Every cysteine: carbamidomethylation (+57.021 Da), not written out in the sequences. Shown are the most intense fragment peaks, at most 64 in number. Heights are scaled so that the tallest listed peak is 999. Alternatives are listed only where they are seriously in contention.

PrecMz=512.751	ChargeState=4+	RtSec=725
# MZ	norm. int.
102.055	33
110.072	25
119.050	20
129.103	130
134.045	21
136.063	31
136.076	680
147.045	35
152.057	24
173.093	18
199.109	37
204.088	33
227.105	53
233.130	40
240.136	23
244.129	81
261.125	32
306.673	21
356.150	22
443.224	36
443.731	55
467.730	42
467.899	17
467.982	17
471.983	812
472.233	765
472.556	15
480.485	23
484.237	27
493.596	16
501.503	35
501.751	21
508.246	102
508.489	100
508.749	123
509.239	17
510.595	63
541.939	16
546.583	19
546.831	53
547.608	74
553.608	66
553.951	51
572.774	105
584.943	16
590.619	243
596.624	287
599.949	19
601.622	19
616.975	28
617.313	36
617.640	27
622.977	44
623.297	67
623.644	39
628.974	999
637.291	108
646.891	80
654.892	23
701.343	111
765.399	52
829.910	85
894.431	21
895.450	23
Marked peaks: 443.731 -> y8(2+); 508.246 -> y9(2+) +E; 572.774 -> y10(2+) +E; 637.291 -> y11(2+) +E; 701.343 -> y12(2+) +K; 467.899 -> y12(3+); 765.399 -> y13(2+) +K; 510.595 -> y13(3+); 829.910 -> y14(2+) +E; 553.608 -> y14(3+); 894.431 -> y15(2+) +E; 596.624 -> y15(3+); 628.974 -> y16(3+) +P; 471.983 -> y16(4+); 261.125 -> b2 +YP; 227.105 -> y2-H2O; 233.130 -> a2; 508.489 -> parent-NH3(4+); 102.055 -> immonium E; 136.076 -> immonium Y; 472.233 -> y16(4+) M+1; 508.749 -> y9(2+) M+1
Peptide candidates:
1) YPEEKKEEEGSANRRPE, 0.99
Modified residues: none
Chemical formula: C85H134N26O33
Matched intensity: 74%
Protein: Chromogranin-A (CHGA, P10645)
Protein positions: 414-430
Taxon: Homo sapiens
Order not shown by the fragments: G10-E17

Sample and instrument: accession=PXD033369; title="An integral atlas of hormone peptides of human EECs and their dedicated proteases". Species of origin: Homo sapiens. Experimental condition: genotype: wild type. Data were acquired on peptides that had not been treated with a protease. The experiment used Orbitrap Exploris 480 as its mass spectrometer.